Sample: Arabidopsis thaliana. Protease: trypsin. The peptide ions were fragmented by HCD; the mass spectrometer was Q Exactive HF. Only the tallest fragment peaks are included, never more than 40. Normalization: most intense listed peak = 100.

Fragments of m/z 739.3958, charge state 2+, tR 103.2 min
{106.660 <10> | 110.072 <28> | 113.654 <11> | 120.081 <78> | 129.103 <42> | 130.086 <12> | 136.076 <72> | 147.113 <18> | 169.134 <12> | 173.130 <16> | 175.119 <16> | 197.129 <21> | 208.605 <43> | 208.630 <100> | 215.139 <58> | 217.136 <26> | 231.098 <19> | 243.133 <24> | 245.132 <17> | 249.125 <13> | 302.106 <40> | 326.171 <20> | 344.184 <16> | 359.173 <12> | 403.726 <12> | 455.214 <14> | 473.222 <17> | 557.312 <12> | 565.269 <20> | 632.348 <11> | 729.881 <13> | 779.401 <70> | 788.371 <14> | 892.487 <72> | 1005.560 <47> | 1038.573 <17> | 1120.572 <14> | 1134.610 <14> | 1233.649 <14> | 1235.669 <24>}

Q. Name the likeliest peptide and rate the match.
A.
* EITQ(+0.98)LLTLENFR: confident, 99%

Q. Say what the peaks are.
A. 120.081 imm F, 175.119 y1, 215.139 a2, 231.098 internal TQ(+0.98), 243.133 b2, 326.171 b3-H2O, 344.184 b3, 455.214 b4-H2O, 473.222 b4, 565.269 y4, 779.401 y6, 892.487 y7, 1005.560 y8, 1134.610 y9, 1235.669 y10

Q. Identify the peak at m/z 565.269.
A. m/z 565.269 represents y4, namely the last 4 residues (ENFR), charge 1+.

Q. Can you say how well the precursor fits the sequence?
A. The theoretical m/z is 739.3985, which gives an error of -3.6 ppm.

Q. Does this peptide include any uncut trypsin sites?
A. No site was missed.

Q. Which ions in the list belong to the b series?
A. b2, b3 and b4.